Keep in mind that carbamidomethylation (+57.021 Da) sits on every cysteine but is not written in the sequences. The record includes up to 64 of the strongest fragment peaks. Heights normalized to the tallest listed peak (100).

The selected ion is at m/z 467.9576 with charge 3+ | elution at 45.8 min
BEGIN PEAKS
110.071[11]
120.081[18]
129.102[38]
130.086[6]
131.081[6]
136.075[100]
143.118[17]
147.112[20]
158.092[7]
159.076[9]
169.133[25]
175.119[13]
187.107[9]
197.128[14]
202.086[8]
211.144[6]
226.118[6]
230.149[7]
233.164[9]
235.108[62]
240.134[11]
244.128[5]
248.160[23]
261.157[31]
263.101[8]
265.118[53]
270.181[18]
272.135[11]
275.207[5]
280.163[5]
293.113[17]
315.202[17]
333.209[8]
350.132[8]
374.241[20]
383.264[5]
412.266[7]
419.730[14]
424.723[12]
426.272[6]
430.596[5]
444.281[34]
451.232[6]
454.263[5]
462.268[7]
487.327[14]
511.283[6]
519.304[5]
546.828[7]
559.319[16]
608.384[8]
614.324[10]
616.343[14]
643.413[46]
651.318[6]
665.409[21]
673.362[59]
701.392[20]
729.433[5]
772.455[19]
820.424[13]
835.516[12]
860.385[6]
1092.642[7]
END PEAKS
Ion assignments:
129.102  y1-H2O
665.409  y6
147.112  y1
835.516  y8
110.071  imm. H
333.209  y6²⁺
608.384  y5
546.828  y11²⁺
1092.642  y11
412.266  y3
130.086  y1-NH3
211.144  b2
426.272  a5
454.263  b5
275.207  y2
Proposed peptide: IPVSGIGIGPVHKK - 0.90
Modifications: none
Molecular formula: C65H112N18O16
Precursor error: +0.4 ppm
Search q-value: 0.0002
Observed mass: 1400.851 Da
Order taken from the database: I1-P2, S4-G5, G7-I8, P10-V11
Likely also present: YEGVILNK [z=2] - y2 261.157, b2 293.113, b3 350.132, y3 374.241, y6 643.413, y7 772.455

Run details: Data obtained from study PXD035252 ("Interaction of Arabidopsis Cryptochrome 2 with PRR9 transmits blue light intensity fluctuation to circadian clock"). Species: Arabidopsis thaliana. Sample details: genotype: PRR9:PRR9-GFP transgenic; material: seedlings; treatment: blue light 40 µmol m-2 s-1; time: 5 h blue light from ZT0 (ZT5); medium: MS medium with 3% sucrose; extract: GFP-Trap immunoprecipitation of PRR9-GFP, on-bead trypsin digest. Proteolysis was carried out with trypsin. Mass spectrometer Orbitrap Fusion Lumos, fragmentation HCD.